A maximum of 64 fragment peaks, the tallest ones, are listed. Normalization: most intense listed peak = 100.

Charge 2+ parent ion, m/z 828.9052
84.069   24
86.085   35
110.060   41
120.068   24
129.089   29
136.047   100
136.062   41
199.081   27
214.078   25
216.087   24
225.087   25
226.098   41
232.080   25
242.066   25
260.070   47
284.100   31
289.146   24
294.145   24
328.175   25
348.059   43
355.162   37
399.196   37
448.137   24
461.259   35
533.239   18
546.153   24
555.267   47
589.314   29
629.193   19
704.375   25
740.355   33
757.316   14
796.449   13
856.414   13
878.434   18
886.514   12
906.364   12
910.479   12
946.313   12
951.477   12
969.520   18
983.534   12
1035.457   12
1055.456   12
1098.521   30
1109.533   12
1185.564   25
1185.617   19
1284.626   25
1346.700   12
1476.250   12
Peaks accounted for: b4-H2O 355.16 | y4 555.27 | y6 757.32 | y8-H2O 951.48 | y9 1098.52 | y10 1185.56 | y11 1284.63
First choice: DGSLVSEIVSDHENR
ID confidence: probable
Mods: none
Molecular formula: C67H109N21O28
Calculated monoisotopic mass: 1655.7751 Da
Mass error: +12.5 ppm
Share of listed intensity explained: 14%
Bond coverage: 5 of 14
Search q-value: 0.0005
From protein: Penicillin-binding protein 4 (pbpD, P40750)
Precursor neutral mass: 1655.796 Da
Residues whose order the peaks leave open: D1-L4, E7-V9, S10-D11, H12-R15

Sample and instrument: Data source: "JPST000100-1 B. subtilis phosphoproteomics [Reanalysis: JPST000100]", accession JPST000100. The sample was taken from Bacillus subtilis. Conditions of this sample: extract: phosphopeptide enrichment. Digestion protease: trypsin. Data were collected on TripleTOF 5600.